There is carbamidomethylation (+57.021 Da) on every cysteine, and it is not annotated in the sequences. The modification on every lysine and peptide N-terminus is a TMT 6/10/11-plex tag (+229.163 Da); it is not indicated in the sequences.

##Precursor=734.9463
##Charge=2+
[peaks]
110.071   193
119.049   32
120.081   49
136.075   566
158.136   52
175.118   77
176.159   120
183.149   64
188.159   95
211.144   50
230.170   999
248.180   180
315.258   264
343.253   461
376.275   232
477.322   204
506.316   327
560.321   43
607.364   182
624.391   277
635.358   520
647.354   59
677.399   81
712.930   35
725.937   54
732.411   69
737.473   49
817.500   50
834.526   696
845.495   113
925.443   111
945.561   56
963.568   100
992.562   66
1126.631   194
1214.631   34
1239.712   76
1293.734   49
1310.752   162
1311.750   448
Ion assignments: 376.275 = y1 +K, 477.322 = y2 +T, 624.391 = y3 +F, 737.473 = y4 +I, 834.526 = y5 +P, 963.568 = y6 +E, 1126.631 = y7 +Y, 343.253 = b1 +L, 506.316 = b2 +Y, 635.358 = b3 +E, 732.411 = b4 +P, 845.495 = b5 +I, 992.562 = b6 +F, 817.500 = y5-NH3, 945.561 = y6-H2O, 315.258 = a1, 607.364 = a3, 725.937 = precursor-H2O++, 183.149 = int. PI-CO, 211.144 = int. PI, 120.081 = imm F, 136.075 = imm Y, 230.170 = tag ion
ID: LYEPIFTK [99%]
PTMs: only the fixed ones | Formula: C66[13C]8H115N11[15N]2O17 | Calculated mass: 1467.8743 Da | Intensity explained: 75% | Bond coverage: 7 of 7 | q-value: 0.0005 | Protein: Aminopeptidase (NEMVEDRAFT_v1g240852, A7RUV9) | Location: 633-640 | Taxon: Nematostella vectensis | Measured neutral mass: 1467.878 Da | Order not fixed by the main ion series: none

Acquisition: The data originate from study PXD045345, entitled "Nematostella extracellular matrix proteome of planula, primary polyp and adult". Origin (species): Nematostella vectensis. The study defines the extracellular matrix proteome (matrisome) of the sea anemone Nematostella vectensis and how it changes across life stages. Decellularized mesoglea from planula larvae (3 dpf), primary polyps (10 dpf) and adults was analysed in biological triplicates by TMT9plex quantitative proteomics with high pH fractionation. Sample conditions: material: decellularized mesoglea (extracellular matrix). Peptides were generated by digestion with trypsin. MS instrument: Q Exactive.